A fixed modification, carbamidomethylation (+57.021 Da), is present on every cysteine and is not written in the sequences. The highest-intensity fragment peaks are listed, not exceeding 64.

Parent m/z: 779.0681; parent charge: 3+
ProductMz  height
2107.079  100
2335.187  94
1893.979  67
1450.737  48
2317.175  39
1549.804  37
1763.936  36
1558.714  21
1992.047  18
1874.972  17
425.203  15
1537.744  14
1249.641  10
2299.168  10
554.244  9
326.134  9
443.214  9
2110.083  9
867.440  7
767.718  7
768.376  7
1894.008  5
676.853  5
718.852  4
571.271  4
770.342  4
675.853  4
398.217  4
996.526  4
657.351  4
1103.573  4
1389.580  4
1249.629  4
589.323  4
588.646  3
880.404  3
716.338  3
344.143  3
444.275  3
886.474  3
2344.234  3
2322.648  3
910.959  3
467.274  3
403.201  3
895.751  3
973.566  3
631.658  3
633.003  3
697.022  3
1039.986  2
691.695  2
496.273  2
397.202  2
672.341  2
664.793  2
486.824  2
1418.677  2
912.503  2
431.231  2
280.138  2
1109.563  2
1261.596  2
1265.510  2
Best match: EVDVEK[hydroxyisobutyryl]VTTFEHQYVNAIK
Match confidence: uncertain, 40%
Close rivals: none found
Marked peaks: y12 at 1450.737, y13 at 1549.804, y14 at 1763.936, y16 at 1992.047, y16++ at 996.526, y17 at 2107.079, y18++ at 1103.573, b3 at 344.143, b4 at 443.214, y15-H2O at 1874.972, b3-H2O at 326.134, b4-H2O at 425.203, b5-H2O at 554.244, b6-H2O at 768.376, b7-H2O at 867.440, parent at 2335.187

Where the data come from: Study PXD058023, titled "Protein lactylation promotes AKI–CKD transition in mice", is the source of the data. The biological source of the sample is Mus musculus. Experimental condition: material: kidney. Protease used: trypsin. The instrument in this experiment was timsTOF Pro. Where isotope peaks gave a fragment's charge, it was converted to its singly charged m/z.